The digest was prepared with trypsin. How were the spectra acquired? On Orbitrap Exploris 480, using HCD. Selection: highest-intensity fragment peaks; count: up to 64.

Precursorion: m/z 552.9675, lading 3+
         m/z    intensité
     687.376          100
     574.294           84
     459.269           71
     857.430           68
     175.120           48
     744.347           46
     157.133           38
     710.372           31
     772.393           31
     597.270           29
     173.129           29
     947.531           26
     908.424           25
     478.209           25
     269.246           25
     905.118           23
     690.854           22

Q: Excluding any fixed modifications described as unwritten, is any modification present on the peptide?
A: No, nothing to report.

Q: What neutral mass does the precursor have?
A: 1655.881 Da, calculated as (m/z − 1.00728) × 3.

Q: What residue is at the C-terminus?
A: Arginine [R].

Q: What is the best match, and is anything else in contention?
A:
1. LPAHYQFLLDQGVR (0.99)

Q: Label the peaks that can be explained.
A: {"175.120": "y1", "459.269": "y4", "574.294": "y5", "687.376": "y6", "710.372": "b6", "744.347": "internal-PAHYQF", "772.393": "y13^2", "857.430": "b7", "947.531": "y8"}

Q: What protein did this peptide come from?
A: Dual specificity protein phosphatase 23 (Dusp23, Q6NT99), residues 24 to 37.